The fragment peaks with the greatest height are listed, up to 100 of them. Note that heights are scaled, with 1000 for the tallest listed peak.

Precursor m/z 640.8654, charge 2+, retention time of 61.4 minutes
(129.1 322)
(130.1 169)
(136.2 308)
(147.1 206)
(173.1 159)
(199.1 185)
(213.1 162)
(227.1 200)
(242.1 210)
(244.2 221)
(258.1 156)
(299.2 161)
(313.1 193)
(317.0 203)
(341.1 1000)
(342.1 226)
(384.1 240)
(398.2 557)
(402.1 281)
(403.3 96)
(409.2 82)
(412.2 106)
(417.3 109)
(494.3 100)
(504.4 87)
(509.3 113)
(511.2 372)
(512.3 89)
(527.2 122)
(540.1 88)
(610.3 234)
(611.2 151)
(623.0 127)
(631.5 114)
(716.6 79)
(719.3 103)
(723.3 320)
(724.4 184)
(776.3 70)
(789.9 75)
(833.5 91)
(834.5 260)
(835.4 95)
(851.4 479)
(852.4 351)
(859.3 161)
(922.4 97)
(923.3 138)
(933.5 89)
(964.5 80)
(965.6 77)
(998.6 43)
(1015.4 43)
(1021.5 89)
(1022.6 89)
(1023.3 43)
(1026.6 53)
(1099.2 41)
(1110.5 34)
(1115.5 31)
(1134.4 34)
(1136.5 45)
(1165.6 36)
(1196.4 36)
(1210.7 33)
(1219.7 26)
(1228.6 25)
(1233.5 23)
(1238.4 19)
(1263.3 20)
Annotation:
147.1	y1+ +K
244.2	y2+ +P
341.1	y3+ +P
398.2	y4+ +G
511.2	y5+ +L
610.3	y6+ +V
723.3	y7+ +L
851.4	y8+ +Q
964.5	y9+ +I
1021.5	y10+ +G
1136.5	y11+ +D
317.0	b4+
1134.4	b12+
129.1	y1-H2O+
227.1	y2-NH3+
494.3	y5-NH3+
834.5	y8-NH3+
242.1	b3-H2O+
412.2	b5-H2O+
540.1	b6-H2O+
922.4	b10-H2O+
923.3	b10-NH3+
402.1	a5+
512.3	y5+ isotope
724.4	y7+ isotope
835.4	y8-NH3+ isotope
Proposed peptide: GSDGIQLVLGPPK (near certain, 99%)
Bonds covered: 11 of 12
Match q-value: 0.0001
Neutral mass: 1279.716 Da

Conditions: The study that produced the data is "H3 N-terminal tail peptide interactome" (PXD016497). The sample material stems from Xenopus laevis. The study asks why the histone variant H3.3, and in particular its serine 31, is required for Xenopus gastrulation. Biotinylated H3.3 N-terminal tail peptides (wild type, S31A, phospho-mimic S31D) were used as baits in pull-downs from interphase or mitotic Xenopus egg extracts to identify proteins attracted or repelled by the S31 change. Sample details: material: egg extract; extract: biotinylated H3.3 N-terminal tail peptide pull-down, streptavidin beads. Proteins were digested with trypsin. Spectra from Orbitrap Fusion, fragmentation method HCD. The fragment scans are low resolution (about ±0.5 m/z).